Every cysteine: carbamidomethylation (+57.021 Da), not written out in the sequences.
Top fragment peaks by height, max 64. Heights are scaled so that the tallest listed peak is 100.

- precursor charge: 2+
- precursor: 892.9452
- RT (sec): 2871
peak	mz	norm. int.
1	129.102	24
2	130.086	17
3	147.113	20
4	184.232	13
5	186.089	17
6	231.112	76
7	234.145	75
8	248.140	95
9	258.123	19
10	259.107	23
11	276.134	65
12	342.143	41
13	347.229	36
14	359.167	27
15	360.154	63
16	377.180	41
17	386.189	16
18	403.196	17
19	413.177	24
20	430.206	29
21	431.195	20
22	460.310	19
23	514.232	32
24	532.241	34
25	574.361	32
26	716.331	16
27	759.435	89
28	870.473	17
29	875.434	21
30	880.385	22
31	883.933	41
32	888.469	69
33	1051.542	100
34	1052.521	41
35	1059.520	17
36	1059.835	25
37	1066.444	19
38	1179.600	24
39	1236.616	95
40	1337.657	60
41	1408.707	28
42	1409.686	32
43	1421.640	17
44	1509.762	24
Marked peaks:
| m/z | ion |
|---|---|
| 147.11 | y1 |
| 234.15 | y2 |
| 347.23 | y3 |
| 460.31 | y4 |
| 574.36 | y5 |
| 759.44 | y7 |
| 888.47 | y8 |
| 1051.54 | y9 |
| 1179.60 | y10 |
| 1236.62 | y11 |
| 1337.66 | y12 |
| 1408.71 | y13 |
| 1509.76 | y14 |
| 276.13 | b2 |
| 377.18 | b3 |
| 129.10 | y1-18 |
| 130.09 | y1-17 |
| 870.47 | y8-18 |
| 258.12 | b2-18 |
| 259.11 | b2-17 |
| 359.17 | b3-18 |
| 360.15 | b3-17 |
| 430.21 | b4-18 |
| 431.20 | b4-17 |
| 532.24 | b5-17 |
| 716.33 | b7-18 |
| 880.39 | b8-17 |
| 1066.44 | b10-17 |
| 1421.64 | b13-17 |
| 248.14 | a2 |
| 883.93 | precursor-18^2 |
| 186.09 | int(GQ) |
Top candidate: QFTATGQYEGQNLLSK
Probability correct: 99%
Other possibilities: none
Molecular formula: C78H121N21O27
Monoisotopic mass: 1783.8741 Da
Matched intensity: 78%
Bond coverage: 13 of 15
Protein: Alpha-mannosidase (ASPBRDRAFT_115517, A0A1L9UVH3)
Protein positions: 35-50
Species: Aspergillus brasiliensis
Observed mass: 1783.876 Da
Order not shown by the fragments: Q1-F2, G10-Q11

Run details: Organism of origin: Aspergillus brasiliensis CBS 101740. Sample details: strain: CBS 101740; material: conidia; treatment: untreated control; dose: 0 J/cm2. The digestion used trypsin. Data were collected on Q Exactive HF.